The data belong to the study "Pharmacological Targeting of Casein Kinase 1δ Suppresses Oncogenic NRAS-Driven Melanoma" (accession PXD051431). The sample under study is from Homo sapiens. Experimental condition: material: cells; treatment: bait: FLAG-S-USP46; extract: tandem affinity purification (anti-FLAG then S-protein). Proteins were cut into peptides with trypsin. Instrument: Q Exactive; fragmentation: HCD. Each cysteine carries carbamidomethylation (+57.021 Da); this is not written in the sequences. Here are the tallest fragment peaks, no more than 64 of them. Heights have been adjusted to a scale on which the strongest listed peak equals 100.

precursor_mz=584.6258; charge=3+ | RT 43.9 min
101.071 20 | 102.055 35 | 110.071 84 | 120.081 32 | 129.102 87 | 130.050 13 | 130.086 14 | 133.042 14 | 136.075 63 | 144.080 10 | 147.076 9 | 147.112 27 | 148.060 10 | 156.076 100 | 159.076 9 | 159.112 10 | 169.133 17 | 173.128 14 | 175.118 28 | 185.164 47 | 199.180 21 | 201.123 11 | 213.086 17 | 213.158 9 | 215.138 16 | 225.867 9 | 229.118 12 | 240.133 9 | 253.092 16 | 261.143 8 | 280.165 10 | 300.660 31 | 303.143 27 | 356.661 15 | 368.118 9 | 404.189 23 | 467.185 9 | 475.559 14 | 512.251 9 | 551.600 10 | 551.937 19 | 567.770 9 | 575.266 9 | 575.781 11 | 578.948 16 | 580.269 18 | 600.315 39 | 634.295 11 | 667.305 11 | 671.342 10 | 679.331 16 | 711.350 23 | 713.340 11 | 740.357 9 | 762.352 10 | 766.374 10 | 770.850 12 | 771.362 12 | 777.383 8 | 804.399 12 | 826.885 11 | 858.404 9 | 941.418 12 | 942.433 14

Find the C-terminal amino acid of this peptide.
That is histidine (H).

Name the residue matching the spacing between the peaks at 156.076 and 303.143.
For a gap of 147.067, the match is phenylalanine (F), with residue mass 147.068.

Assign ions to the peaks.
- y1, 156.08
- y2, 303.14
- y3, 404.19
- y5, 600.32
- y5^2, 300.66
- y7, 858.40
- y12^3, 475.56
- y14^2, 826.89
- y14^3, 551.60
- b2, 213.16
- b5, 580.27
- b6, 679.33
- b7, 766.37
- b9^2, 512.25
- y6-18, 711.35
- b10-18^2, 567.77
- a2, 185.16
- precursor-17^3, 578.95
- VT-28 internal, 173.13
- VT internal, 201.12
- LD internal, 229.12
- DH internal, 253.09
- DHD internal, 368.12
- DHDV internal, 467.19
- immonium E, 102.06
- immonium H, 110.07
- immonium F, 120.08
- y14^3+i, 551.94

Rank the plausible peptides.
1. VLDHDVSKEEPVTFH (0.99)